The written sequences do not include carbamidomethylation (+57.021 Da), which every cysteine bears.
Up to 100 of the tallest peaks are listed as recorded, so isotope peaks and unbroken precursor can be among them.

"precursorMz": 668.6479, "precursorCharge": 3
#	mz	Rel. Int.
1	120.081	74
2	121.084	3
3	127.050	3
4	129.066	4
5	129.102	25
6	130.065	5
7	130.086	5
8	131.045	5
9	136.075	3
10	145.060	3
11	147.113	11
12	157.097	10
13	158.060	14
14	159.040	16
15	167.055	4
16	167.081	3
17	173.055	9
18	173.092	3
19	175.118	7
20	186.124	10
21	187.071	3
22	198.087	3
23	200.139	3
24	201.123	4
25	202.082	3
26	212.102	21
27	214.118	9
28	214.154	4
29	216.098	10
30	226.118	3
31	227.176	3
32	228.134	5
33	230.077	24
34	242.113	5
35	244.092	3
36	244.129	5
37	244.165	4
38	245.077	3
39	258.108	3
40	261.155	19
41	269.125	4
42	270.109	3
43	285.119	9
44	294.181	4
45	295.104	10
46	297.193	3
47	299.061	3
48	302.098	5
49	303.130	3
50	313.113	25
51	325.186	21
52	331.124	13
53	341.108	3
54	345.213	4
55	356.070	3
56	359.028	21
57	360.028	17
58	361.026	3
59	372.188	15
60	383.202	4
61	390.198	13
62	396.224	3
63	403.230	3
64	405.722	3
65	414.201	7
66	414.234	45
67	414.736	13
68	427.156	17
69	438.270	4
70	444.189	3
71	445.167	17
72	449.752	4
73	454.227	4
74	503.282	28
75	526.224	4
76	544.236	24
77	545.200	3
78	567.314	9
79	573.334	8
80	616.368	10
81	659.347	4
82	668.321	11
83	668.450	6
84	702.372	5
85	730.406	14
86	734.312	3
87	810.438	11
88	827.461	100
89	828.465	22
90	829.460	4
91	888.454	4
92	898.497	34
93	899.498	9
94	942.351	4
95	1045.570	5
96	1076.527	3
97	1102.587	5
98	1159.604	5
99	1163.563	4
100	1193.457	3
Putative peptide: [Carbamyl]-DATNVGDEGGFAPNILENK - 90%
Modifications: carbamylation on the N-terminus
Formula: C84H130N24O33
Share of listed intensity explained: 77%
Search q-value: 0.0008
Organism: Homo sapiens
Order not shown by the fragments: G6-E8
Fragment ions: 120.08 -> imm F | 121.08 -> imm F isotope | 129.10 -> y_1-H2O | 130.09 -> y_1-NH3 | 131.05 -> a_1 | 145.06 -> internal GD-CO | 147.11 -> y_1 | 157.10 -> internal VG | 159.04 -> b_1 | 173.06 -> internal GD | 173.09 -> internal AT | 186.12 -> internal NV-CO | 187.07 -> internal EG | 198.09 -> internal TN-H2O | 200.14 -> internal NI-CO | 202.08 -> a_2 | 212.10 -> internal PN | 214.12 -> internal NV | 216.10 -> internal TN | 227.18 -> internal IL | 228.13 -> internal NI | 230.08 -> b_2 | 244.09 -> internal EN | 244.13 -> y_2-NH3 | 245.08 -> internal DE | 261.16 -> y_2 | 302.10 -> internal GDE | 303.13 -> a_3 | 313.11 -> b_3-H2O | 325.19 -> internal PNI | 331.12 -> b_3 | 372.19 -> y_3-H2O | 390.20 -> y_3 | 396.22 -> internal APNI | 405.72 -> y_7-NH3++ | 414.23 -> y_7++ | 414.74 -> y_7++ isotope | 427.16 -> b_4-H2O | 438.27 -> internal PNIL | 445.17 -> b_4 | 449.75 -> y_8++ | 503.28 -> y_4 | 526.22 -> b_5-H2O | 544.24 -> b_5 | 567.31 -> internal PNILE | 616.37 -> y_5 | 730.41 -> y_6 | 810.44 -> y_7-NH3 | 827.46 -> y_7 | 828.47 -> y_7 isotope | 898.50 -> y_8 | 899.50 -> y_8 isotope | 942.35 -> b_10-NH3 | 1045.57 -> y_9 | 1102.59 -> y_10 | 1159.60 -> y_11

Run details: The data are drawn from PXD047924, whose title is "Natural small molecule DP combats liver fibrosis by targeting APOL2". The sample was sourced from Homo sapiens. The sample: strain: LX-2; material: hepatic stellate cells (live-cell labeling); comparison: 10 µM DP-PT probe versus no-probe control. Peptides were produced with trypsin as the protease. Tandem mass spectra were obtained on Q Exactive by means of HCD fragmentation.